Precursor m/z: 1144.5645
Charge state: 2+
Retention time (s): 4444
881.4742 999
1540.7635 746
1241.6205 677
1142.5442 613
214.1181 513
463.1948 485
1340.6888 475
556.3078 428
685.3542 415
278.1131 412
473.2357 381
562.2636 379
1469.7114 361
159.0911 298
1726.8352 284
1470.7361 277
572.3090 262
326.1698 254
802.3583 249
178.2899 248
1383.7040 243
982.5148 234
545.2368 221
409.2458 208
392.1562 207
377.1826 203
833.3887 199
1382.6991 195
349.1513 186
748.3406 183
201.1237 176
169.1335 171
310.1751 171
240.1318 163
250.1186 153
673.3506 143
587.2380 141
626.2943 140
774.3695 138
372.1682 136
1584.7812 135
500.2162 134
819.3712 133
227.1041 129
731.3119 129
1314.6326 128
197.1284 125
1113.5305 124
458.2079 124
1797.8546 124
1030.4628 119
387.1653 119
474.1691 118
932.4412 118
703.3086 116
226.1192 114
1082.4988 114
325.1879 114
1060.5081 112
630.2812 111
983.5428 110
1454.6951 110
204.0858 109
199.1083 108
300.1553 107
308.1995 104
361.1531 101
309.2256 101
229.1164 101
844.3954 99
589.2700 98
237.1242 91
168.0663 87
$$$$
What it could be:
- VNYNAWAEVVC[+57.0215]TPVEFVYK, probability 0.99
Molecular formula: C107H154N24O30S; Monoisotopic mass: 2287.0983 Da; Precursor mass error: +7.0 ppm; Bonds covered: 15 of 18; Protein match: Synaptic vesicle membrane protein VAT-1 homolog-like (VAT1L, A0A6J2F5T5); Protein positions: 129-147; Observed mass: 2287.114 Da; Specificity: one end was not made by the enzyme; Order not fixed by the main ion series: V1-N2, P13-V14, Y18-K19
What each peak is:
159.09: imm W
169.13: int PV-CO
197.13: int PV
199.11: int TP
201.12: int EV-CO
214.12: b_2
229.12: int EV
250.12: int NY-CO
278.11: int NY
300.16: int AEV
310.18: y_2
326.17: int PVE
349.15: int YNA
361.15: int VC[+57.0215]T
372.17: int NAW
377.18: b_3
387.17: int WAE
392.16: int NYN
409.25: y_3
458.21: int VC[+57.0215]TP
463.19: int NYNA
473.24: int PVEF
545.24: b_5-NH3
556.31: y_4
562.26: b_5
572.31: int PVEFV
685.35: y_5
731.31: b_6-NH3
748.34: b_6
802.36: b_7-NH3
819.37: b_7
881.47: y_7
982.51: y_8
1030.46: b_9-NH3
1142.54: y_9
1241.62: y_10
1340.69: y_11
1469.71: y_12
1540.76: y_13
1726.84: y_14
1797.85: y_15

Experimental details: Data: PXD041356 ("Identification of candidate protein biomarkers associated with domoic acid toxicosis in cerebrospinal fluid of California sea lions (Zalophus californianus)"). The sample was obtained from Zalophus californianus. Experimental condition: material: cerebrospinal fluid; setting: stranded animals in rehabilitation, collected post-mortem. Digested with trypsin. The data come from Orbitrap Fusion Lumos.